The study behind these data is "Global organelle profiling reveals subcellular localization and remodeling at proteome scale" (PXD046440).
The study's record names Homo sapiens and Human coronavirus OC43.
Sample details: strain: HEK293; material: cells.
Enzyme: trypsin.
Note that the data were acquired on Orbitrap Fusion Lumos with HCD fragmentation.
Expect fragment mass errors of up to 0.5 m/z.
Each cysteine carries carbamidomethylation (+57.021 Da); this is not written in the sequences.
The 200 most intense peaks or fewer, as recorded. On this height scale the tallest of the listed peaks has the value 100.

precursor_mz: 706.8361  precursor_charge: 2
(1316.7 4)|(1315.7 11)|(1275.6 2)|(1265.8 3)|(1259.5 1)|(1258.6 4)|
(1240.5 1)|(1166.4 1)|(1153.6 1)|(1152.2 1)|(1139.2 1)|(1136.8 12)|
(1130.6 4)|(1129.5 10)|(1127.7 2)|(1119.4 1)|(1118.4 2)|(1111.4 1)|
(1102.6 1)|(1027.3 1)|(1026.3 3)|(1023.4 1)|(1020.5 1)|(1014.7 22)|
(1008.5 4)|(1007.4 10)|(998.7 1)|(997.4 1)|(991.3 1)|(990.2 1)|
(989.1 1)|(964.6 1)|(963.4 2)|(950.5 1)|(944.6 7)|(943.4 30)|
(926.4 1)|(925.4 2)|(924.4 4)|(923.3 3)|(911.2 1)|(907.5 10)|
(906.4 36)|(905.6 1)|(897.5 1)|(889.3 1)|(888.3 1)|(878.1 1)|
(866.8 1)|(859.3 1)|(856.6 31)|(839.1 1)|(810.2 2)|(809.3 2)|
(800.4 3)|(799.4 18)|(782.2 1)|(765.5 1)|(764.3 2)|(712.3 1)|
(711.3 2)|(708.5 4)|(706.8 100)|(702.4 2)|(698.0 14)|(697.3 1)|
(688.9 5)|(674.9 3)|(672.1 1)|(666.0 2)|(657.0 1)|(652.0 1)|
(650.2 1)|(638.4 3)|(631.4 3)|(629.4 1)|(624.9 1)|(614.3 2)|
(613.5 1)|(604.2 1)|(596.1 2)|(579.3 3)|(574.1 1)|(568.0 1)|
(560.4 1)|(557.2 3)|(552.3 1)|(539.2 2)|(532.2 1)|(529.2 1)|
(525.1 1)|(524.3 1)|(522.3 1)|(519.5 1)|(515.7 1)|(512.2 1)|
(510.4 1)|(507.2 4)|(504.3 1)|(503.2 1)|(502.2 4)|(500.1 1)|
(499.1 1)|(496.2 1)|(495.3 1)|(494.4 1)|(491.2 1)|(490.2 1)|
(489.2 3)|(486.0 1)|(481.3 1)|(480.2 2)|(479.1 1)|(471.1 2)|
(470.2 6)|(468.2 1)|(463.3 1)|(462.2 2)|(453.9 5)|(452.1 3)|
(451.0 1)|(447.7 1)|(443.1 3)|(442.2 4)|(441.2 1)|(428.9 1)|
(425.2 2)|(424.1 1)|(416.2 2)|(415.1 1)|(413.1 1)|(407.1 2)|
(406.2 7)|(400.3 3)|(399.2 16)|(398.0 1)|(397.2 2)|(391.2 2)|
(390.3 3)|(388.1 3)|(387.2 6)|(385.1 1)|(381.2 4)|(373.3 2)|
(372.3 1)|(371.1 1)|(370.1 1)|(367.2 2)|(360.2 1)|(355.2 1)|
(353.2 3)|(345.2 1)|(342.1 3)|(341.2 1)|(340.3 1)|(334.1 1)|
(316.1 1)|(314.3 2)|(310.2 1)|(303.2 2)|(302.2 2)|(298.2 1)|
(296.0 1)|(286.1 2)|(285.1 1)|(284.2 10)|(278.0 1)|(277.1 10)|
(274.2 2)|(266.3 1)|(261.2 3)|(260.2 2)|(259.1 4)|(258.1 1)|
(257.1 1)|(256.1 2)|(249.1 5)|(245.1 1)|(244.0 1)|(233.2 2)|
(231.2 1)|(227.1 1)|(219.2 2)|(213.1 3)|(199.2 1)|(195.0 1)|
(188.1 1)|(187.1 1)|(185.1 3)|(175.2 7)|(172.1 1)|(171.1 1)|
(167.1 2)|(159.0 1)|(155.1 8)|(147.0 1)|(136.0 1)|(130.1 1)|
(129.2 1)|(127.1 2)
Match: PGEDASGPAEDLVR - 99%
Calculated monoisotopic mass: 1411.6579 Da; Precursor error: -0.2 ppm; Explained intensity: 37%; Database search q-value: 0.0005; Precursor neutral mass: 1411.658 Da
Identified fragments: 175.2 (y1), 274.2 (y2), 387.2 (y3), 502.2 (y4), 631.4 (y5), 702.4 (y6), 799.4 (y7), 856.6 (y8), 943.4 (y9), 1014.7 (y10), 1129.5 (y11), 1258.6 (y12), 1315.7 (y13), 155.1 (b2), 284.2 (b3), 399.2 (b4), 470.2 (b5), 557.2 (b6), 711.3 (b8), 381.2 (b4-H2O), 539.2 (b6-H2O), 764.3 (b9-H2O), 127.1 (a2), 442.2 (a5), 529.2 (a6), 698.0 (precursor-H2O++), 471.1 (b5 isotope), 503.2 (y4 isotope), 800.4 (y7 isotope), 944.6 (y9 isotope), 1130.6 (y11 isotope), 1259.5 (y12 isotope), 1316.7 (y13 isotope)